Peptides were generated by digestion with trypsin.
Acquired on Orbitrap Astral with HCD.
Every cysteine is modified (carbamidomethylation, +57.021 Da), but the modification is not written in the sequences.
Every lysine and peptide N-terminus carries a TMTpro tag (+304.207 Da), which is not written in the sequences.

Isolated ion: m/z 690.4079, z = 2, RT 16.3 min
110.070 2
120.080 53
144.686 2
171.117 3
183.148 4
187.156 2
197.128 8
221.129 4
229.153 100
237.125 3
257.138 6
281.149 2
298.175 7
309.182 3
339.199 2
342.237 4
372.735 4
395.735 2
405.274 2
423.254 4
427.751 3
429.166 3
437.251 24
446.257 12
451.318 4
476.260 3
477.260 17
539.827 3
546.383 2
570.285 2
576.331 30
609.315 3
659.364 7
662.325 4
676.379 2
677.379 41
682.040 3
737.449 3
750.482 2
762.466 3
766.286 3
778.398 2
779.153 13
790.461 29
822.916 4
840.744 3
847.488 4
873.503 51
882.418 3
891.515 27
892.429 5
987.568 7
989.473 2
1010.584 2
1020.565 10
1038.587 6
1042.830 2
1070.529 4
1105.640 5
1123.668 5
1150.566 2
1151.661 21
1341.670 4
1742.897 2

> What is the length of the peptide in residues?
It has 10 residues.

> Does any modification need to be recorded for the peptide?
None.

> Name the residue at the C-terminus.
That is leucine or isoleucine (L/I).

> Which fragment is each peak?
immonium F (120.080), y2 (229.153), y3 (342.237), b2 (477.260), b3 (576.331), b4-H2O (659.364), b4 (677.379), a5 (762.466), b5 (790.461), b6-H2O (873.503), b6 (891.515), a7 (1010.584), b7-H2O (1020.565), b7 (1038.587), a8 (1123.668), b8 (1151.661)

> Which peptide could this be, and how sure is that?
GDVTLTFLPL (99%)